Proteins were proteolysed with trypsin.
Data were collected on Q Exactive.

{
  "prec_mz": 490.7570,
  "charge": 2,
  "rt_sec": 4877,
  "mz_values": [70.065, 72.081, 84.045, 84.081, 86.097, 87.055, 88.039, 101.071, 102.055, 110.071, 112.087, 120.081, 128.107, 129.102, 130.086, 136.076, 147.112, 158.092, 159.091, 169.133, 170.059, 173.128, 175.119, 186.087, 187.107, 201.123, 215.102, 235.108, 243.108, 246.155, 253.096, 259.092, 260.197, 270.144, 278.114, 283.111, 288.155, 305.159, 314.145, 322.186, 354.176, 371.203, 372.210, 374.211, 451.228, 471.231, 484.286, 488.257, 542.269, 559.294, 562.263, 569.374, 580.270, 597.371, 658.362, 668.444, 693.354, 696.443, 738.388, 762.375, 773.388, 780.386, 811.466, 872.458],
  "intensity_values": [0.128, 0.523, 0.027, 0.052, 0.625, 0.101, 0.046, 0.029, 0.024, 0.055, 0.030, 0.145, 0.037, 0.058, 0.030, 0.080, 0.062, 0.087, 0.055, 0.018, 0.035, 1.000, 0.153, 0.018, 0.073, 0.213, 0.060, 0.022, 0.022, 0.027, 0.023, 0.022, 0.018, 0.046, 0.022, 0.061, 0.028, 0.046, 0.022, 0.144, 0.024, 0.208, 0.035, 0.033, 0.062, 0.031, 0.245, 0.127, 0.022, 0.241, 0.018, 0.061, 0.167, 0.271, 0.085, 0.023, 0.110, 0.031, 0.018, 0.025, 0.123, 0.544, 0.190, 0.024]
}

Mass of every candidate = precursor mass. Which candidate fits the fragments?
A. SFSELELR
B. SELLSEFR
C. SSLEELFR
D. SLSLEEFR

The answer is D.

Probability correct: 0.99
Explained peaks:
84.045  E-H2O immonium
86.097  L/I immonium
102.055  E immonium
112.087  R-NH3 immonium
120.081  F immonium
158.092  y1-NH3
173.128  a2
175.119  y1
201.123  b2
259.092  internal EE
270.144  b3-H2O
288.155  b3
305.159  y2-NH3
322.186  y2
451.228  y3
562.263  y4-H2O
580.270  y4
693.354  y5
762.375  y6-H2O
780.386  y6
Another precursor seems to contribute: RVDILVDVANQAR, charge 3, m/z 490.28; its peaks: y2 246.155, b3 371.203, y3 374.211, b4 484.286, y4 488.257, y5 559.294, b5 597.371, y6 658.362, b6 696.443, y7 773.388, b7 811.466, y8 872.458